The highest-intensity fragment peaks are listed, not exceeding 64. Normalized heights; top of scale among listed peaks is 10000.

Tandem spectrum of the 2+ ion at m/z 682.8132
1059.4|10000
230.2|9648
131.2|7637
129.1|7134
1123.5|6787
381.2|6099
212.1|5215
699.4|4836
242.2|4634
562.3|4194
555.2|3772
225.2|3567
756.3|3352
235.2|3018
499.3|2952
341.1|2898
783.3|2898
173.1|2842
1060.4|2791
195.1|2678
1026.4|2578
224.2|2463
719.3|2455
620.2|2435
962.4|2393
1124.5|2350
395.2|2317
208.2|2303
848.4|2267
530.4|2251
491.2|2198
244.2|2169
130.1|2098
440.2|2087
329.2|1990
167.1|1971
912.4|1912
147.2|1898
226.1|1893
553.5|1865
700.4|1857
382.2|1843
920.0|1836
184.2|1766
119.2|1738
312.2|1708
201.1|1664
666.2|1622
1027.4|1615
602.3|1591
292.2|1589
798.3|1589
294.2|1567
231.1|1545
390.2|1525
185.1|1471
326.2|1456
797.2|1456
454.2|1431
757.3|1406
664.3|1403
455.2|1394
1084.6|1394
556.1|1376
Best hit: LQPNEVETC(cam)M(ox)K, very high
Molecular formula: C55H93N15O21S2 | Calculated monoisotopic mass: 1363.6112 Da | Cleavages seen: 8 of 10 | Neutral mass: 1363.612 Da | Order not fixed by the main ion series: L1-Q2, V6-E7
Fragment annotation:
129.1,y1-H2O
147.2,y1
224.2,b2-H2O
225.2,b2-NH3
242.2,b2
294.2,y2
454.2,y3
555.2,y4
556.1,y4 M+1
562.3,y9++
664.3,b6-NH3
783.3,y6
912.4,y7
1026.4,y8
1027.4,y8 M+1
1123.5,y9
1124.5,y9 M+1

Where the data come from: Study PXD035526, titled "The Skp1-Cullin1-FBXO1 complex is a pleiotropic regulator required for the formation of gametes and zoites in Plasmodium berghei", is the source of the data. Sample source (organism): Plasmodium berghei anka. Formaldehyde-fixed parasites lysed in RIPA, anti-HA magnetic bead immunoprecipitation, on-bead urea reduction/alkylation and trypsin digestion, C18 desalting; nanoLC-ESI-MS/MS DDA on Q Exactive Plus or Orbitrap Fusion Lumos, 90 min C18 gradient. Sample conditions: strain: ANKA; extract: anti-HA co-immunoprecipitation. Fragment m/z values are accurate only to about 0.5.